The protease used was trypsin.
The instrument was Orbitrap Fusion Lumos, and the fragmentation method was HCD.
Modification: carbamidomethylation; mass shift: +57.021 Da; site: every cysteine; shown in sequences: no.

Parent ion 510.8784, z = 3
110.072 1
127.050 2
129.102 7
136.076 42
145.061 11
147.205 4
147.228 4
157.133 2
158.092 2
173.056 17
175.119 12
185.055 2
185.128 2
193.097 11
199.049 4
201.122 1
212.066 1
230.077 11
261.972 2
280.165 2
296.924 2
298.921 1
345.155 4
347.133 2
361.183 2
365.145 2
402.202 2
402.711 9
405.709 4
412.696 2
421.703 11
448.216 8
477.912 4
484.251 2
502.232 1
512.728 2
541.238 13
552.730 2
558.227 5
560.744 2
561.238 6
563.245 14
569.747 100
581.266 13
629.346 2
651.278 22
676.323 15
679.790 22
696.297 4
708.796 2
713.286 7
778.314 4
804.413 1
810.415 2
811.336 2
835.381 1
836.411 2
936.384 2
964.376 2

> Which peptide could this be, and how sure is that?
DGGYGGGRDDGYGER, 0.99

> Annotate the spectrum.
569.747 -> y11^2, 136.076 -> imm Y, 651.278 -> y12^2, 679.790 -> y13^2, 173.056 -> b2, 541.238 -> y10^2, 581.266 -> y5, 175.119 -> y1, 230.077 -> b3, 145.061 -> a2, 561.238 -> y11-NH3^2, 696.297 -> y6, 560.744 -> y11-H2O^2, 512.728 -> y9^2, 361.183 -> y3, 158.092 -> y1-NH3, 212.066 -> b3-H2O

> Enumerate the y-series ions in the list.
y1, y3, y5, y6, y9, y10, y11, y12 and y13.